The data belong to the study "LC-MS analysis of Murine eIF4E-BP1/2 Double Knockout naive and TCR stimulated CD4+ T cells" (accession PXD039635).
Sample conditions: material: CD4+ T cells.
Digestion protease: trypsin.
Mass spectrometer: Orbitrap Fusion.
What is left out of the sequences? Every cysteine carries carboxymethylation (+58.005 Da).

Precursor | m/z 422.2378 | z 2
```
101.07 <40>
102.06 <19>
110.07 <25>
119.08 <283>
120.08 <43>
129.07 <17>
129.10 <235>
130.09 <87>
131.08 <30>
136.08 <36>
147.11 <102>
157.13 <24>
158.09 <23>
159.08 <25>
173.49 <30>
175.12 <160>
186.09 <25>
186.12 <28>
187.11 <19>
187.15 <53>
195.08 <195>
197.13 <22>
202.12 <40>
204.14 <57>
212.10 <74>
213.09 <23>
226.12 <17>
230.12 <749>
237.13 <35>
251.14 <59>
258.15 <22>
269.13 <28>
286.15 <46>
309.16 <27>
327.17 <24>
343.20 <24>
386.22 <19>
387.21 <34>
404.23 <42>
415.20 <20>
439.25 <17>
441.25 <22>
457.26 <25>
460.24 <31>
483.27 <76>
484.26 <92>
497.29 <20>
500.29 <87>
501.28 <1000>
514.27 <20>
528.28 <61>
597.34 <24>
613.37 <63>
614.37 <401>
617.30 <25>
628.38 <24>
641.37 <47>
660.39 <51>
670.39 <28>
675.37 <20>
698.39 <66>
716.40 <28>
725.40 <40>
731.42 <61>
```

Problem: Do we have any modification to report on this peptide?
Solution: No modifications to list.

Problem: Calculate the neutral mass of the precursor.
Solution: The m/z less the proton mass (1.00728), all multiplied by 2, is 842.461 Da.

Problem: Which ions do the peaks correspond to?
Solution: 101.07 (Q immonium); 158.09 (y1-NH3); 175.12 (y1); 202.12 (a2); 212.10 (b2-H2O); 213.09 (b2-NH3); 230.12 (b2); 251.14 (y4²⁺); 286.15 (y2-NH3); 309.16 (int(PTQ-H2O)); 327.17 (int(PTQ)); 343.20 (b3); 386.22 (y3-H2O); 387.21 (y3-NH3); 404.23 (y3); 483.27 (y4-H2O); 484.26 (y4-NH3); 501.28 (y4); 597.34 (y5-NH3); 614.37 (y5); 725.40 (y6-NH3)

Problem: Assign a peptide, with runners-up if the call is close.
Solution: TQIPTQR 0.99

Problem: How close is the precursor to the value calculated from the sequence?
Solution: Expected m/z 422.2378; deviation 0.0 ppm.

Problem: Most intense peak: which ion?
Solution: m/z 501.28 is y4: the last 4 residues (PTQR), charge 1+.

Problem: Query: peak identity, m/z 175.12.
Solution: The peak at m/z 175.12 comes from y1, that is, the last residue (R), charge 1+.

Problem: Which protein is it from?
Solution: Proteasome subunit alpha type-1 (Psma1, Q9R1P4), residues 116 to 122.